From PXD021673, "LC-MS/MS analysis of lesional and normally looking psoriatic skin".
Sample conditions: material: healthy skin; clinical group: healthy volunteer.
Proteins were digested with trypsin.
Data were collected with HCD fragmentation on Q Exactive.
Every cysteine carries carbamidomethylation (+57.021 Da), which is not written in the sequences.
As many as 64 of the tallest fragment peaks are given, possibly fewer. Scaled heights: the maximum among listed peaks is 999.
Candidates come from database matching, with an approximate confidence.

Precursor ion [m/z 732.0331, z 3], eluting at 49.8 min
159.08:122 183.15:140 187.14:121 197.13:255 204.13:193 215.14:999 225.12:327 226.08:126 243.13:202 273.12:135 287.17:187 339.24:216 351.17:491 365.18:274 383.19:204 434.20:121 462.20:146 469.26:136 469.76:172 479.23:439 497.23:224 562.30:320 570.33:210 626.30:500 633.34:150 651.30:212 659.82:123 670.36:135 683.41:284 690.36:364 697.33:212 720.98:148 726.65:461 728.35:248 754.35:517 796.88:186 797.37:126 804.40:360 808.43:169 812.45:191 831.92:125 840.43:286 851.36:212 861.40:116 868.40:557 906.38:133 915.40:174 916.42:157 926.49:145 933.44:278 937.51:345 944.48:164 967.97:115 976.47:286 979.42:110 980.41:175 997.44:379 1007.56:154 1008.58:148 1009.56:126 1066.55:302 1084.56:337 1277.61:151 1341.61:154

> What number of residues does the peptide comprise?
21 residues.

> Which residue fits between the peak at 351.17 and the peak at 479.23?
The two peaks differ by 128.06; this matches glutamine (Q), residue mass 128.06.

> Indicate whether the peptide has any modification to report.
Yes, it has oxidation on M20.

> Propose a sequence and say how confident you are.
{"ELGTNPLKSSGIENGAFQGM[+15.9949]K": 0.99}

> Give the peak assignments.
351.17 -> y3 +GM[+15.9949]K, 479.23 -> y4 +Q, 626.30 -> y5 +F, 697.33 -> y6 +A, 754.35 -> y7 +G, 868.40 -> y8 +N, 997.44 -> y9 +E, 1341.61 -> y13, 840.43 -> y16++ +PLK, 976.47 -> y19++ +GTN, 243.13 -> b2 +EL, 1084.56 -> b11, 287.17 -> y3-CH4SO, 462.20 -> y4-NH3, 562.30 -> y5-CH4SO, 633.34 -> y6-CH4SO, 690.36 -> y7-CH4SO, 804.40 -> y8-CH4SO, 851.36 -> y8-NH3, 933.44 -> y9-CH4SO, 980.41 -> y9-NH3, 1277.61 -> y13-CH4SO, 808.43 -> y16-CH4SO++, 831.92 -> y16-NH3++, 944.48 -> y19-CH4SO++, 967.97 -> y19-NH3++, 225.12 -> b2-H2O, 383.19 -> b4-H2O, 497.23 -> b5-H2O, 1066.55 -> b11-H2O, 215.14 -> a2, 159.08 -> internal GT, 273.12 -> internal GTN, 339.24 -> internal PLK, 570.33 -> internal PLKSSG

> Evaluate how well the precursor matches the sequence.
Calculated m/z 732.0318 implies an error of +1.8 ppm.

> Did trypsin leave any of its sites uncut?
The peptide has 1, after K8.

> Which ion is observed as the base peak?
mz=215.14; ion=a2; description=the first 2 residues (EL), charge 1+, minus CO

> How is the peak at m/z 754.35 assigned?
mz=754.35; ion=y7; description=the last 7 residues (GAFQGMK), charge 1+